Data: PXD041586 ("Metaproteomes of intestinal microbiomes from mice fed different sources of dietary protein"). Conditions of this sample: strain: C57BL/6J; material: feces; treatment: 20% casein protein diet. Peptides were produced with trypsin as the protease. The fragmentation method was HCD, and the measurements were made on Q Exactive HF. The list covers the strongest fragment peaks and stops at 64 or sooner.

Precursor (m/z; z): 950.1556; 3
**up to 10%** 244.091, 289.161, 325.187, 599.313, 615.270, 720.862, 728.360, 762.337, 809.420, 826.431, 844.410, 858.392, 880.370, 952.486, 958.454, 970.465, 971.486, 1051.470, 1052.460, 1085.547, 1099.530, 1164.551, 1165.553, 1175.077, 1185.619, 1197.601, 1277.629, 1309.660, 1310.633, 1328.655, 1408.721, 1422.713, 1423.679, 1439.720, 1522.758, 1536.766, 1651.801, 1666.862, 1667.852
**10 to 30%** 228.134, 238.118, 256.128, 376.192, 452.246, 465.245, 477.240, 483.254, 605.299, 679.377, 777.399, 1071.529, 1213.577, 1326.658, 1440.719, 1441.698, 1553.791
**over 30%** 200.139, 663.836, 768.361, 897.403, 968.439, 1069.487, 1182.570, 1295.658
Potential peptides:
1) NLPSAPVFGNSIENILLTAEYQTSNR | high
Mass error: +1.6 ppm | Matched intensity: 79% | Bond coverage: 18 of 25 | Protein: Sucrase-isomaltase, intestinal (Mgam, A0A571BF69) | Order not shown by the fragments: N1-L2, S4-A5, P6-V7, G9-I12, N25-R26
Marked peaks:
1069.49 → y_9+
897.40 → y_7+
968.44 → y_8+
1182.57 → y_10+
768.36 → y_6+
1295.66 → y_11+
200.14 → a_2+
477.24 → y_4+
1326.66 → b_13+
605.30 → y_5+
228.13 → b_2+
1440.72 → b_14+
238.12 → PSA-H2O internal
483.25 → b_5+
452.25 → PSAPV internal
465.25 → b_5-H2O+
376.19 → y_3+
1553.79 → b_15+
679.38 → b_7+
256.13 → PSA internal
1052.46 → y_9-NH3+
1277.63 → y_11-H2O+
599.31 → PSAPVF internal
1651.80 → y_14+
826.43 → b_8+
1051.47 → y_9-H2O+
1165.55 → y_10-NH3+
325.19 → b_3+
289.16 → y_2+
1164.55 → y_10-H2O+
1423.68 → b_14-NH3+
1408.72 → y_12+
1175.08 → y_21-NH3++
1667.85 → b_16+ isotope
244.09 → EN internal
1422.71 → b_14-H2O+
1085.55 → y_19++
1536.77 → b_15-NH3+
1666.86 → b_16+
809.42 → b_8-NH3+
880.37 → y_7-NH3+